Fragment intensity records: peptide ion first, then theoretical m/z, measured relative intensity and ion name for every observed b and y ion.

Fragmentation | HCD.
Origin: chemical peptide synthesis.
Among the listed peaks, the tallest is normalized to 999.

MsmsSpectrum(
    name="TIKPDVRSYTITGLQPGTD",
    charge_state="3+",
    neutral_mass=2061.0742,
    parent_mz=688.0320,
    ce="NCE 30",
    peakList=[
    (134.045, 20, "y(1)"),
    (215.139, 64, "b(2)"),
    (235.092, 154, "y(2)"),
    (292.114, 49, "y(3)"),
    (343.234, 16, "b(3)"),
    (389.167, 999, "y(4)"),
    (405.745, 2, "b(7)^2"),
    (440.287, 2, "b(4)"),
    (517.225, 10, "y(5)"),
    (530.793, 16, "b(9)^2"),
    (555.314, 26, "b(5)"),
    (581.317, 49, "b(10)^2"),
    (637.859, 38, "b(11)^2"),
    (688.383, 93, "b(12)^2"),
    (716.893, 176, "b(13)^2"),
    (773.435, 109, "b(14)^2"),
    (810.483, 7, "b(7)"),
    (837.465, 164, "b(15)^2"),
    (897.515, 4, "b(8)"),
    (914.502, 7, "b(17)^2"),
    (1060.579, 12, "b(9)"),
    (1161.626, 13, "b(10)"),
    (1274.710, 22, "b(11)"),
    (1375.758, 6, "b(12)"),
    (1432.779, 16, "b(13)"),
    (1545.864, 23, "b(14)")
]
)

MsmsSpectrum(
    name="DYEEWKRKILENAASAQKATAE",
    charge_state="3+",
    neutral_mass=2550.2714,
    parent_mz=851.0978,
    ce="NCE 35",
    peakList=[
    (148.060, 686, "y(1)"),
    (219.098, 623, "y(2)"),
    (279.098, 999, "b(2)"),
    (320.145, 181, "y(3)"),
    (391.182, 73, "y(4)"),
    (408.140, 582, "b(3)"),
    (519.277, 483, "y(5)"),
    (537.183, 346, "b(4)"),
    (568.280, 320, "b(8)^2"),
    (624.822, 274, "b(9)^2"),
    (647.336, 164, "y(6)"),
    (681.364, 426, "b(10)^2"),
    (718.373, 154, "y(7)"),
    (723.262, 78, "b(5)"),
    (745.886, 474, "b(11)^2"),
    (772.918, 57, "y(15)^2"),
    (802.907, 349, "b(12)^2"),
    (805.405, 344, "y(8)"),
    (838.426, 499, "b(13)^2"),
    (873.944, 611, "b(14)^2"),
    (876.442, 219, "y(9)"),
    (917.460, 433, "b(15)^2"),
    (947.479, 113, "y(10)"),
    (952.979, 600, "b(16)^2"),
    (1007.458, 108, "b(7)"),
    (1017.008, 756, "b(17)^2"),
    (1061.522, 78, "y(11)"),
    (1072.577, 81, "y(19)^2"),
    (1081.055, 95, "b(18)^2"),
    (1116.574, 102, "b(19)^2"),
    (1135.553, 133, "b(8)"),
    (1248.637, 61, "b(9)")
]
)

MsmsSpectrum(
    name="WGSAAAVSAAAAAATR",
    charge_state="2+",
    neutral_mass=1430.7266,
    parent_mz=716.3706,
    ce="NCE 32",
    peakList=[
    (175.119, 59, "y(1)"),
    (244.108, 98, "b(2)"),
    (276.167, 25, "y(2)"),
    (331.140, 146, "b(3)"),
    (347.204, 38, "y(3)"),
    (402.177, 43, "b(4)"),
    (418.241, 44, "y(4)"),
    (473.214, 75, "b(5)"),
    (489.278, 74, "y(5)"),
    (544.251, 84, "b(6)"),
    (560.315, 138, "y(6)"),
    (631.352, 208, "y(7)"),
    (643.320, 48, "b(7)"),
    (702.389, 259, "y(8)"),
    (789.421, 999, "y(9)"),
    (888.490, 620, "y(10)"),
    (959.527, 600, "y(11)"),
    (1030.564, 332, "y(12)"),
    (1101.601, 119, "y(13)"),
    (1188.633, 98, "y(14)"),
    (1245.655, 112, "y(15)")
]
)

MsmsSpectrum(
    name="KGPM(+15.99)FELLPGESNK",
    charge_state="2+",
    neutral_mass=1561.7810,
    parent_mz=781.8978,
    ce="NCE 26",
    peakList=[
    (147.113, 100, "y(1)"),
    (186.124, 17, "b(2)"),
    (261.156, 141, "y(2)"),
    (348.188, 255, "y(3)"),
    (430.212, 19, "b(4)"),
    (477.230, 29, "y(4)"),
    (534.252, 50, "y(5)"),
    (577.280, 44, "b(5)"),
    (608.308, 7, "b(11)^2"),
    (631.305, 999, "y(6)"),
    (651.824, 13, "b(12)^2"),
    (689.340, 283, "y(12)^2"),
    (706.323, 47, "b(6)"),
    (708.845, 22, "b(13)^2"),
    (717.850, 175, "y(13)^2"),
    (744.389, 161, "y(7)"),
    (819.407, 111, "b(7)"),
    (857.473, 90, "y(8)"),
    (932.491, 671, "b(8)"),
    (986.515, 60, "y(9)"),
    (1029.544, 18, "b(9)"),
    (1086.565, 29, "b(10)"),
    (1133.584, 83, "y(10)"),
    (1215.608, 114, "b(11)"),
    (1280.619, 12, "y(11)"),
    (1302.640, 48, "b(12)"),
    (1416.683, 43, "b(13)"),
    (1434.693, 67, "y(13)")
]
)

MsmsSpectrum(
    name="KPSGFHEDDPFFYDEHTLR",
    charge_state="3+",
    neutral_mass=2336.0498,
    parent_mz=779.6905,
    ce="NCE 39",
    peakList=[
    (157.097, 68, "b(3)^2"),
    (175.119, 999, "y(1)"),
    (226.155, 217, "b(2)"),
    (263.658, 106, "y(4)^2"),
    (288.203, 206, "y(2)"),
    (327.672, 40, "b(6)^2"),
    (389.251, 266, "y(3)"),
    (392.193, 113, "b(7)^2"),
    (449.706, 137, "b(8)^2"),
    (467.225, 68, "y(7)^2"),
    (507.220, 557, "b(9)^2"),
    (517.277, 138, "b(5)"),
    (526.310, 601, "y(4)"),
    (540.759, 36, "y(8)^2"),
    (555.746, 176, "b(10)^2"),
    (654.336, 136, "b(6)"),
    (655.352, 915, "y(5)"),
    (770.379, 613, "y(6)"),
    (783.378, 48, "b(7)"),
    (898.405, 102, "b(8)"),
    (933.442, 752, "y(7)"),
    (1013.432, 360, "b(9)"),
    (1080.511, 554, "y(8)"),
    (1227.579, 149, "y(9)"),
    (1324.632, 183, "y(10)")
]
)

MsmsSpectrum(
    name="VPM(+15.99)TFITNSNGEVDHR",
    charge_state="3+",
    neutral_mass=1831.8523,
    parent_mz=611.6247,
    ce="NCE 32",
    peakList=[
    (156.593, 60, "y(2)^2"),
    (175.119, 309, "y(1)"),
    (197.128, 124, "b(2)"),
    (263.640, 48, "y(4)^2"),
    (312.178, 999, "y(2)"),
    (356.672, 72, "y(6)^2"),
    (427.205, 237, "y(3)"),
    (457.210, 50, "y(8)^2"),
    (526.273, 320, "y(4)"),
    (592.280, 149, "b(5)"),
    (621.297, 58, "y(11)^2"),
    (655.316, 132, "y(5)"),
    (705.364, 227, "b(6)"),
    (712.337, 475, "y(6)"),
    (806.412, 62, "b(7)"),
    (818.873, 56, "y(14)^2"),
    (826.380, 252, "y(7)"),
    (913.412, 185, "y(8)"),
    (1027.455, 59, "y(9)"),
    (1128.503, 57, "y(10)")
]
)

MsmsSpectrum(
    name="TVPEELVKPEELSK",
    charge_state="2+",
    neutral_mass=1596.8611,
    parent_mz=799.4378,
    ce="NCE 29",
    peakList=[
    (147.113, 26, "y(1)"),
    (201.123, 49, "b(2)"),
    (234.145, 67, "y(2)"),
    (347.229, 24, "y(3)"),
    (476.271, 18, "y(4)"),
    (521.811, 5, "y(9)^2"),
    (556.261, 11, "b(5)"),
    (586.332, 61, "y(10)^2"),
    (626.327, 10, "b(11)^2"),
    (650.853, 36, "y(11)^2"),
    (669.345, 8, "b(6)"),
    (699.380, 999, "y(12)^2"),
    (702.367, 208, "y(6)"),
    (748.914, 16, "y(13)^2"),
    (830.462, 144, "y(7)"),
    (929.530, 100, "y(8)"),
    (1042.614, 65, "y(9)"),
    (1171.657, 56, "y(10)"),
    (1251.647, 22, "b(11)"),
    (1300.699, 25, "y(11)"),
    (1397.752, 141, "y(12)")
]
)

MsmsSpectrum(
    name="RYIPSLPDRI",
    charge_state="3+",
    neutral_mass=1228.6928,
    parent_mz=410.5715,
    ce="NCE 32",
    peakList=[
    (132.102, 312, "y(1)"),
    (250.645, 214, "y(4)^2"),
    (288.203, 187, "y(2)"),
    (403.230, 191, "y(3)"),
    (433.256, 400, "b(3)"),
    (500.283, 999, "y(4)"),
    (617.341, 449, "b(5)"),
    (730.425, 87, "b(6)")
]
)

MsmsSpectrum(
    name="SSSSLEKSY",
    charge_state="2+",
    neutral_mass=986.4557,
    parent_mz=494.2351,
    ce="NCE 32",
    peakList=[
    (175.071, 999, "b(2)"),
    (182.081, 440, "y(1)"),
    (262.103, 40, "b(3)"),
    (269.113, 275, "y(2)"),
    (320.171, 81, "y(5)^2"),
    (349.135, 25, "b(4)"),
    (363.687, 42, "y(6)^2"),
    (397.208, 810, "y(3)"),
    (407.203, 35, "y(7)^2"),
    (462.219, 31, "b(5)"),
    (526.251, 715, "y(4)"),
    (591.262, 28, "b(6)"),
    (639.335, 456, "y(5)"),
    (719.357, 45, "b(7)"),
    (726.367, 436, "y(6)"),
    (806.389, 86, "b(8)"),
    (813.399, 480, "y(7)"),
    (900.431, 73, "y(8)")
]
)

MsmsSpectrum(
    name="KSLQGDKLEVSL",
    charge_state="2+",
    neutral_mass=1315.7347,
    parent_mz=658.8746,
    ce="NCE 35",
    peakList=[
    (132.102, 280, "y(1)"),
    (216.134, 193, "b(2)"),
    (219.134, 999, "y(2)"),
    (318.202, 83, "y(3)"),
    (329.218, 168, "b(3)"),
    (435.756, 133, "b(8)^2"),
    (457.277, 170, "b(4)"),
    (500.277, 500, "b(9)^2"),
    (514.298, 47, "b(5)"),
    (549.811, 298, "b(10)^2"),
    (593.327, 136, "b(11)^2"),
    (629.325, 565, "b(6)"),
    (688.424, 83, "y(6)"),
    (757.420, 312, "b(7)"),
    (860.472, 146, "y(8)"),
    (870.504, 155, "b(8)"),
    (988.531, 50, "y(9)"),
    (999.547, 457, "b(9)"),
    (1098.615, 189, "b(10)"),
    (1101.615, 74, "y(10)"),
    (1188.647, 112, "y(11)")
]
)

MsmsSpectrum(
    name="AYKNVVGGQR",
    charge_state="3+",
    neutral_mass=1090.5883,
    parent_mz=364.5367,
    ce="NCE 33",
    peakList=[
    (175.119, 153, "y(1)"),
    (180.603, 6, "y(3)^2"),
    (235.108, 23, "b(2)"),
    (303.178, 32, "y(2)"),
    (360.199, 49, "y(3)"),
    (363.203, 34, "b(3)"),
    (417.220, 999, "y(4)"),
    (429.251, 6, "y(8)^2"),
    (477.246, 136, "b(4)"),
    (516.289, 101, "y(5)"),
    (576.314, 150, "b(5)"),
    (615.357, 27, "y(6)"),
    (729.400, 60, "y(7)")
]
)